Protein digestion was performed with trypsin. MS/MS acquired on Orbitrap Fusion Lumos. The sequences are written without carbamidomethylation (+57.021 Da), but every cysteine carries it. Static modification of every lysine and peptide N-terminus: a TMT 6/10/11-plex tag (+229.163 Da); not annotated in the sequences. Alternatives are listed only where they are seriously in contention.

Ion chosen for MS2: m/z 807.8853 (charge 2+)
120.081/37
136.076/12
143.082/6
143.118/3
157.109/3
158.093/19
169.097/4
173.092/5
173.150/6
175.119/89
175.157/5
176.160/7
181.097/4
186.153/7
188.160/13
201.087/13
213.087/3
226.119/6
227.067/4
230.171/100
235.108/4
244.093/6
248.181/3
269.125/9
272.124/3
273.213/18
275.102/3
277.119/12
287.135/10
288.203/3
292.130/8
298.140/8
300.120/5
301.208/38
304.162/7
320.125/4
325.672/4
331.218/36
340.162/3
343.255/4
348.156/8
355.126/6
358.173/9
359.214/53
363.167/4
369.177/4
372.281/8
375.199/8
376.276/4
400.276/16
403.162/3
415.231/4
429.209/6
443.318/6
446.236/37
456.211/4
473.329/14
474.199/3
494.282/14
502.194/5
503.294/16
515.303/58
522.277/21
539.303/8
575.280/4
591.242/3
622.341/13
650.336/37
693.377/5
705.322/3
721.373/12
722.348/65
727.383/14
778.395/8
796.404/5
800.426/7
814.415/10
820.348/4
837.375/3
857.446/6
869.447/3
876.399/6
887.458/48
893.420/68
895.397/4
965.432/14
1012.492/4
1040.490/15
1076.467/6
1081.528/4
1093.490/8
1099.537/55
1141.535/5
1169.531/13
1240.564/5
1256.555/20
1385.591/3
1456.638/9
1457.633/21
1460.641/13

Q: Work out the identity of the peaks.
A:
  175.12 y_1 +R
  304.16 y_2 +E
  375.20 y_3 +A
  446.24 y_4 +A
  575.28 y_5 +E
  722.35 y_6 +F
  837.38 y_7 +D
  965.43 y_9 +AG
  1093.49 y_10 +Q
  1256.56 y_11 +Y
  359.21 b_1 +E
  522.28 b_2 +Y
  650.34 b_3 +Q
  721.37 b_4 +A
  778.40 b_5 +G
  893.42 b_6 +D
  1040.49 b_7 +F
  1169.53 b_8 +E
  1240.56 b_9 +A
  157.11 y_1-H2O
  158.09 y_1-NH3
  287.14 y_2-NH3
  358.17 y_3-NH3
  429.21 y_4-NH3
  705.32 y_6-NH3
  820.35 y_7-NH3
  1076.47 y_10-NH3
  876.40 b_6-NH3
  331.22 a_1
  494.28 a_2
  622.34 a_3
  693.38 a_4
  1012.49 a_7
  1141.54 a_8
  143.08 int(AA)
  173.09 int(EA-CO)
  201.09 int(EA)
  244.09 int(AGD)
  272.12 int(EAA)
  277.12 int(FE)
  292.13 int(YQ)
  320.13 int(GDF)
  348.16 int(FEA)
  363.17 int(YQA)
  120.08 Imm-F
  136.08 Imm-Y
  230.17 tag ion

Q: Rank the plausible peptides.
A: EYQAGDFEAAER
Estimated confidence: 99%
Looks chimeric with: AVDPDSPAEASGLR, charge 2, m/z 807.42; its peaks: y_2 288.20, b_2 400.28, y_5 503.29, b_3 515.30, b_5 727.38, y_8 800.43, b_6 814.42, y_9 887.46, y_11 1099.54